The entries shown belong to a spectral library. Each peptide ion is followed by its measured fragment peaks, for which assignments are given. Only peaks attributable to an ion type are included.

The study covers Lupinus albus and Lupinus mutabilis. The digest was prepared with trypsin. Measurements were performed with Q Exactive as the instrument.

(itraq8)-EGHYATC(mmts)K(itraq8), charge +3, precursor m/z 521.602
136.078 (100) "imm. Y"
305.211 (38) "tag ion"
314.673 (55) "b3++"
396.204 (11) "b4++"
434.255 (20) "b1"
451.319 (55) "y1"
491.276 (38) "b2"
628.336 (33) "b3"
701.364 (17) "y3"
772.396 (11) "y4"
Match confidence: 0.99

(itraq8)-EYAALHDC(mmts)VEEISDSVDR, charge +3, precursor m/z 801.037
136.078 (13) "imm. Y"
175.121 (40) "y1"
229.120 (4) "int(VE)"
235.106 (6) "int(YA)"
251.153 (4) "int(LH)"
253.095 (24) "int(HD)"
259.094 (4) "int(EE)"
290.143 (4) "y2"
305.213 (6) "tag ion"
366.180 (7) "int(LHD)"
402.092 (4) "int(HDC(mmts))"
434.255 (27) "b1"
476.249 (39) "y4"
495.272 (22) "b6++"
552.785 (100) "b7++"
591.274 (7) "y5"
597.318 (19) "b2"
627.283 (48) "b8++"
668.355 (34) "b3"
676.819 (16) "b9++"
678.308 (36) "y6"
739.390 (81) "b4"
775.316 (24) "y13++"
791.389 (27) "y7"
795.031 (13) "precursor-H2O+++"
805.860 (31) "b11++"
824.487 (7) "a5"
852.477 (69) "b5"
902.415 (5) "y8-H2O"
920.434 (31) "y8"
1031.461 (7) "y9-H2O"
1049.475 (61) "y9"
1148.543 (22) "y10"
1297.541 (38) "y11"
1412.567 (48) "y12"
1549.617 (13) "y13"
Match confidence: 0.99

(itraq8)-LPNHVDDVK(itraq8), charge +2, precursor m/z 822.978
237.137 (2) "int(HV)"
305.213 (33) "tag ion"
349.164 (5) "int(PNH)"
390.302 (15) "a1"
418.297 (100) "b1"
451.318 (41) "y1"
508.790 (6) "y6++"
550.388 (20) "y2"
605.825 (6) "y8-NH3++"
614.336 (15) "y8++"
665.417 (12) "y3"
678.283 (9) "int(PNHVDD)"
749.426 (5) "b4-NH3"
780.442 (14) "y4"
814.474 (11) "precursor-NH3++"
879.508 (9) "y5"
980.544 (4) "b6"
1016.567 (8) "y6"
1095.573 (8) "b7"
1210.643 (10) "y8-NH3"
1227.664 (79) "y8"
Match confidence: 0.99

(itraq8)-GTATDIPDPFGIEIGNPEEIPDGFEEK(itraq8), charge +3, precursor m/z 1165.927
302.152 (11) "int(PFG)"
305.211 (4) "tag ion"
362.231 (4) "b1"
451.312 (17) "y1"
457.210 (4) "int(PDPF)"
463.280 (4) "b2"
469.229 (10) "int(PEEI)"
514.229 (10) "int(PDPFG)"
534.319 (5) "b3"
544.279 (9) "int(PFGIE)"
563.291 (13) "y7++"
580.361 (8) "y2"
627.315 (5) "int(PDPFGI)"
709.410 (5) "y3"
750.392 (53) "b5"
797.400 (6) "y11++"
835.480 (4) "a6"
863.475 (84) "b6"
913.491 (21) "y5"
1028.517 (4) "y6"
1057.543 (5) "b8-H2O"
1075.555 (61) "b8"
1125.571 (100) "y7"
1238.651 (12) "y8"
1319.676 (10) "b10"
1367.700 (7) "y9"
1376.689 (13) "b11"
1489.773 (11) "b12"
1593.792 (22) "y11"
1618.819 (8) "b13"
1764.837 (6) "y13"
1902.964 (9) "b16"
Match confidence: 0.99